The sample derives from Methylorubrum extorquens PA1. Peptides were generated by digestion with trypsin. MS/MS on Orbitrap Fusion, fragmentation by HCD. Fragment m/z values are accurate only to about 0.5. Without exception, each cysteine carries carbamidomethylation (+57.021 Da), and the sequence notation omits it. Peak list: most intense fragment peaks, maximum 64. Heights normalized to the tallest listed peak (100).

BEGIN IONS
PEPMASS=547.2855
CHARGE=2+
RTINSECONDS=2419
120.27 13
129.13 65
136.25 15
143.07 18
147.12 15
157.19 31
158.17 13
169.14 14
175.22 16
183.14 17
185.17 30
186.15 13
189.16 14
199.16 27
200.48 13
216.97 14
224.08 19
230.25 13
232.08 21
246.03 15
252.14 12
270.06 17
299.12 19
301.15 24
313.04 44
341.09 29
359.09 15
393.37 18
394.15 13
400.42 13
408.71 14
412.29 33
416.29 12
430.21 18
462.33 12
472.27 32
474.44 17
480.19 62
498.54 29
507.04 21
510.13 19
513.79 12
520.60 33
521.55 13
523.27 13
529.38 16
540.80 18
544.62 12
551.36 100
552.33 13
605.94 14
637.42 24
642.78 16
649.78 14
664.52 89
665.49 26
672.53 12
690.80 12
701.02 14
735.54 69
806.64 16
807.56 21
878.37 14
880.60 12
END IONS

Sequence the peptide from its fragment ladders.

The 2+ precursor at m/z 547.2855 corresponds to a neutral mass of 1092.556 Da.

y series (read from the C-terminus; start 19.018, water plus a proton):
y1 175.22: +156.20 = R
y2 246.03: +70.81 = A
y4 480.19: +234.16 = tentatively A + Y, or F + S, or H + P, or M(+15.99) + S, order unknown
y5 551.36: +71.17 = A
y6 664.52: +113.16 = L/I
y7 735.54: +71.02 = A
y8 806.64: +71.10 = A
What remains between the final y ion and the whole peptide (MH+)? 286.92 = tentatively M + R, or T + W, order unknown

b series from the N-terminal end, starting value H+ (1.007):
b2 216.97: +215.96 = tentatively D + T, or E + S, order unknown
b4 359.09: +142.12 = perhaps A + A
b5 430.21: +71.12 = A

Across the two ladders, b 216.97 to the complement of y 806.64: 70.96 = A

From these steps alone: [gap 215.96]AAALA[gap 234.16]AR. Leu and Ile weigh the same, so both are written L.

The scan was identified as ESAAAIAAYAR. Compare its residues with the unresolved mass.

215.96: ES, 216.075 by calculation
234.16: AY, 234.100 by calculation
The peptide's calculated mass is 1092.556 Da.

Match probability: 0.99
Peak assignments: 551.36 y5, 664.52 y6, 735.54 y7, 480.19 y4, 412.29 b5-H2O, 157.19 y1-H2O, 341.09 b4-H2O, 199.16 b2-H2O, 665.49 y6 isotope, 430.21 b5, 270.06 b3-H2O, 175.22 y1, 806.64 y8, 246.03 y2, 359.09 b4, 136.25 imm Y, 189.16 a2, 216.97 b2, 552.33 y5 isotope, 462.33 y4-H2O